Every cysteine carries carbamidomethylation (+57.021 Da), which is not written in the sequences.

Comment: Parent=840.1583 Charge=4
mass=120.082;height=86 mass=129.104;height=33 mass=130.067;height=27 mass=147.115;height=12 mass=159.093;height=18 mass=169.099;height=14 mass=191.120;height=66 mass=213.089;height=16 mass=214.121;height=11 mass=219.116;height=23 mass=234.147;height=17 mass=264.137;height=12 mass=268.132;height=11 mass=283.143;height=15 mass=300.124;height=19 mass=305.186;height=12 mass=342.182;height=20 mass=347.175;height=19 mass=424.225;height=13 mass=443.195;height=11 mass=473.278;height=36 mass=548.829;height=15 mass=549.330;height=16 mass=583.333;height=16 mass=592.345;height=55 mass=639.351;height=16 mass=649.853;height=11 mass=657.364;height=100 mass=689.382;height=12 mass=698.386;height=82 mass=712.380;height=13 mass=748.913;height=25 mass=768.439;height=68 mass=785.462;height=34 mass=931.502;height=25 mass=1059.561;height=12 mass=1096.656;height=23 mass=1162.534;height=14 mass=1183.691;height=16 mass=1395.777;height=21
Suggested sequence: (carb)-FQYVETHGEVCPANWTPDSPTIKPSPAASK
Reliability: 90%
Modified residues: carbamylation on the N-terminus
Molecular formula: C149H221N39O48S
Monoisotopic mass: 3356.5772 Da
Share of listed intensity explained: 74%
Bond coverage: 11 of 29
Source protein: Thioredoxin-dependent peroxide reductase, mitochondrial (PRDX3, P30048)
Assigned peaks:
- y1, 147.115
- y2, 234.147
- y3, 305.186
- y5, 473.278
- y7, 657.364
- y8, 785.462
- y11, 1096.656
- y11^2, 548.829
- y12, 1183.691
- y12^2, 592.345
- y13^2, 649.853
- y14, 1395.777
- y14^2, 698.386
- y15^2, 748.913
- y1-H2O, 129.104
- y7-H2O, 639.351
- y8-NH3, 768.439
- y14-H2O^2, 689.382
- internal-PA, 169.099
- internal-PD, 213.089
- internal-PAN, 283.143
- internal-PDS, 300.124
- internal-PSPAA, 424.225
- imm F, 120.082
- imm W, 159.093
- y11^2 M+1, 549.330

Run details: Sample species: Homo sapiens. Fragmentation type: HCD.